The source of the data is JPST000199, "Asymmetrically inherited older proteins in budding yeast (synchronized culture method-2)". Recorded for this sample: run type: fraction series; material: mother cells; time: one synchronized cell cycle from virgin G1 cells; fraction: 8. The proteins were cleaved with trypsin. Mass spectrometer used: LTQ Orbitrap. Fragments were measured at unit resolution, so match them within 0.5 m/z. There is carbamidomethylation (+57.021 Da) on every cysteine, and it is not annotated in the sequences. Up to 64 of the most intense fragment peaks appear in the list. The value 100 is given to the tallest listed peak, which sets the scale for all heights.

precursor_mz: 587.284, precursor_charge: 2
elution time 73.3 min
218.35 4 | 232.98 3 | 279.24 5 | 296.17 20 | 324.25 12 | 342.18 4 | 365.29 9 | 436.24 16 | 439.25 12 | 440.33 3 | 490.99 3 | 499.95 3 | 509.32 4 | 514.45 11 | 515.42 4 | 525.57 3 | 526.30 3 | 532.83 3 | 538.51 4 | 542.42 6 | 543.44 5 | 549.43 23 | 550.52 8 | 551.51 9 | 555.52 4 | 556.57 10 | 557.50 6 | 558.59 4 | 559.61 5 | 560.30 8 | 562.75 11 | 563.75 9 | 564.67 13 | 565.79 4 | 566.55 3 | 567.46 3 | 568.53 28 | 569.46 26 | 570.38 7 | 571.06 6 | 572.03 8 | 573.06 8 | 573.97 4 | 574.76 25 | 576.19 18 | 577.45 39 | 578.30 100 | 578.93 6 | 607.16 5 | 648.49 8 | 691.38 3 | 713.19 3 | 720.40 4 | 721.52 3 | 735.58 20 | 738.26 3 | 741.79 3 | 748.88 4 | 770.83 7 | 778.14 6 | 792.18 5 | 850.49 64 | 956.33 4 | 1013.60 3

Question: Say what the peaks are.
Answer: 218.35 -> y2+ +AK | 365.29 -> y3+ +F | 436.24 -> y4+ +A | 549.43 -> y5+ +I | 648.49 -> y6+ +V | 735.58 -> y7+ +S | 850.49 -> y8+ +D | 1013.60 -> y9+ +Y | 324.25 -> b2+ +CY | 439.25 -> b3+ +D | 526.30 -> b4+ +S | 738.26 -> b6+ +VI | 607.16 -> b5-H2O+ | 720.40 -> b6-H2O+ | 296.17 -> a2+ | 578.30 -> prec-H2O++ | 440.33 -> b3+ iso1 | 550.52 -> y5+ iso1

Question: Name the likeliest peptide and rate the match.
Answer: CYDSVIAFAK [0.99]

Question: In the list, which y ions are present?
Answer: y2, y3, y4, y5, y6, y7, y8 and y9.

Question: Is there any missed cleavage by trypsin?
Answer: Missed sites: 0.

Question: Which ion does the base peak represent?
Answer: m/z: 578.30 | Ion: prec-H2O++ | Description: the whole peptide after loss of water